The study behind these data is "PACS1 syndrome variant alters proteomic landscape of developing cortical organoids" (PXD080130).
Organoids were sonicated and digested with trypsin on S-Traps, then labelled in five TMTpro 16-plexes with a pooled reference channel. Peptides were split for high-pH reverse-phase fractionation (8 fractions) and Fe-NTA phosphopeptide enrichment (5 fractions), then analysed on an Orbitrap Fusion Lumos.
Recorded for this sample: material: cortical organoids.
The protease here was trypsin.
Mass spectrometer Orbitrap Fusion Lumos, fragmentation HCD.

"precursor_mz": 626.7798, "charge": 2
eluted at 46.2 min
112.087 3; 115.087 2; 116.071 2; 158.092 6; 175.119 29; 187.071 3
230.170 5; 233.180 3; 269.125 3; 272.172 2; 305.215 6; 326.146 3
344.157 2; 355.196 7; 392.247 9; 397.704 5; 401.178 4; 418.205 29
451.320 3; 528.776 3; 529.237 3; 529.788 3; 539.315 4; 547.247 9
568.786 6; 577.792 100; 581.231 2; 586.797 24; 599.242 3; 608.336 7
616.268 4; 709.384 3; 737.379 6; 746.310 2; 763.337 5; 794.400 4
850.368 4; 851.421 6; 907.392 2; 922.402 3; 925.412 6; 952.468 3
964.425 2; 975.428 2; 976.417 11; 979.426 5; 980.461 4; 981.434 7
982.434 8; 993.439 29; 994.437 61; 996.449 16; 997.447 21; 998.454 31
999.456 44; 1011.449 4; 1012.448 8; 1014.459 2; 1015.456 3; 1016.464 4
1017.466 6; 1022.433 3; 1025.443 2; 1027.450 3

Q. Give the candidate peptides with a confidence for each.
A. [TMTpro]-SFS[Phospho]EGGER, probability 99%

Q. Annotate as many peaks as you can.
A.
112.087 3 Imm-R-NH3; 115.087 2 ?; 116.071 2 ?; 158.092 6 y1-NH3; 175.119 29 y1; 187.071 3 ?
230.170 5 ?; 233.180 3 ?; 269.125 3 ?; 272.172 2 ?; 305.215 6 cleaved tag; 326.146 3 ?
344.157 2 y3-NH3; 355.196 7 ?; 392.247 9 b1; 397.704 5 ?; 401.178 4 y4-NH3; 418.205 29 y4
451.320 3 ?; 528.776 3 ?; 529.237 3 y5-H2O; 529.788 3 ?; 539.315 4 b2; 547.247 9 y5
568.786 6 ?; 577.792 100 precursor-H3PO4++; 581.231 2 ?; 586.797 24 ?; 599.242 3 ?; 608.336 7 b3-H3PO4
616.268 4 y6-H3PO4; 709.384 3 ?; 737.379 6 b4-H3PO4; 746.310 2 ?; 763.337 5 y7-H3PO4; 794.400 4 b5-H3PO4
850.368 4 ?; 851.421 6 b6-H3PO4; 907.392 2 ?; 922.402 3 ?; 925.412 6 ?; 952.468 3 ?
964.425 2 ?; 975.428 2 ?; 976.417 11 ?; 979.426 5 ?; 980.461 4 b7-H3PO4; 981.434 7 ?
982.434 8 ?; 993.439 29 ?; 994.437 61 ?; 996.449 16 ?; 997.447 21 ?; 998.454 31 ?
999.456 44 ?; 1011.449 4 ?; 1012.448 8 ?; 1014.459 2 ?; 1015.456 3 ?; 1016.464 4 ?
1017.466 6 ?; 1022.433 3 ?; 1025.443 2 ?; 1027.450 3 ?

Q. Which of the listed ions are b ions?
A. b1 and b2.

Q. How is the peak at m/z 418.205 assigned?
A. For m/z 418.205, the assignment is y4: the last 4 residues (GGER), charge 1+.

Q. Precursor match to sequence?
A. The error is -0.6 ppm relative to the theoretical m/z of 626.7801.